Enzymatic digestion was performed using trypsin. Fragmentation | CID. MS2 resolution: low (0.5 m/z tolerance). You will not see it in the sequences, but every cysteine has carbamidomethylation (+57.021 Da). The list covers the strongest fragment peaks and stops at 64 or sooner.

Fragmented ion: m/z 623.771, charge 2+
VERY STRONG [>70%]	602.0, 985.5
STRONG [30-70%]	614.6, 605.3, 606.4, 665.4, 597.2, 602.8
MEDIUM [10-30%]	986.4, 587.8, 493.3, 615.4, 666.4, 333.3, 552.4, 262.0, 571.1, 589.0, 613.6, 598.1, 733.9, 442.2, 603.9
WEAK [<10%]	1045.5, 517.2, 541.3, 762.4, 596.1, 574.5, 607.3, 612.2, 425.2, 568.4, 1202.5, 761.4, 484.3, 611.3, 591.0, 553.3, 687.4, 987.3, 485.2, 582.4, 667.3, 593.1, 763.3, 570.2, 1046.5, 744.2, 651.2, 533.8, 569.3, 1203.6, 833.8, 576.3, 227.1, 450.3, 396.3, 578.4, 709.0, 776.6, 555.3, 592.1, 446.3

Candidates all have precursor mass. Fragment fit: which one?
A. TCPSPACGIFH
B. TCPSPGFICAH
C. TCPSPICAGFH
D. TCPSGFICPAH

D, that is, TCPSGFICPAH.

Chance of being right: 0.98
Fragment assignments: y9 = 985.5 | prec-H2O++ = 614.6 | y5 = 597.2 | y9 13C = 986.4 | y9++ = 493.3 | b2 = 262.0 | y5 13C = 598.1 | y6 = 744.2 | y2 = 227.1